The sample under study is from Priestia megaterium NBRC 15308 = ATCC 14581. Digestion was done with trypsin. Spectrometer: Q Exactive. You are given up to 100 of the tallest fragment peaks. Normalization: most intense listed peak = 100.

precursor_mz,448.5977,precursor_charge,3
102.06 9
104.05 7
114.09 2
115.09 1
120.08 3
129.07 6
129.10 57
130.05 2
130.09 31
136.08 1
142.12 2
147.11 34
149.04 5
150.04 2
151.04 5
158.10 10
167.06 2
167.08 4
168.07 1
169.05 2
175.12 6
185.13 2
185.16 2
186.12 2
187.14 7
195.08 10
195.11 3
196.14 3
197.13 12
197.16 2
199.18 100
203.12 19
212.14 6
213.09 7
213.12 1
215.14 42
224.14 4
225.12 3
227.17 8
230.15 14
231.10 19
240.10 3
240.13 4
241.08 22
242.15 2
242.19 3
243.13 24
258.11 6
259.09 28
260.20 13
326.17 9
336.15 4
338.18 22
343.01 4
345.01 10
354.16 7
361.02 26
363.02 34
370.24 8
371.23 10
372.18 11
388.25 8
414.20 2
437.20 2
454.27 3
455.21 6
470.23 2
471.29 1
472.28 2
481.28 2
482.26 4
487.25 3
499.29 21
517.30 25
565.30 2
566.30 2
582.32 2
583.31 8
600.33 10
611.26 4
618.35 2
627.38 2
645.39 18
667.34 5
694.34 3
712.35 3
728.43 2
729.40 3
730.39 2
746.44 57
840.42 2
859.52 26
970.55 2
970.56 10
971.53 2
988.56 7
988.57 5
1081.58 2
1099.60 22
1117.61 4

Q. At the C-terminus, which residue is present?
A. It is lysine (K).

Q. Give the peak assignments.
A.
147.11: y1 +K
260.20: y2 +L
388.25: y3 +Q
517.30: y4 +E
645.39: y5 +K
746.44: y6 +T
859.52: y7 +I
988.57: y8 +E
1117.61: y9 +E
227.17: b2 +LI
129.10: y1-H2O
130.09: y1-NH3
242.19: y2-H2O
370.24: y3-H2O
371.23: y3-NH3
499.29: y4-H2O
627.38: y5-H2O
728.43: y6-H2O
970.56: y8-H2O
971.53: y8-NH3
1099.60: y9-H2O
199.18: a2
354.16: int. IEE-H2O
372.18: int. IEE
472.28: int. EITK
487.25: int. TKEQ
102.06: immonium E

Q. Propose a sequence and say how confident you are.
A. LIEEITKEQLK
Match probability: 99%

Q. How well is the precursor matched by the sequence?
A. Theory gives m/z 448.5975; the error is then +0.4 ppm.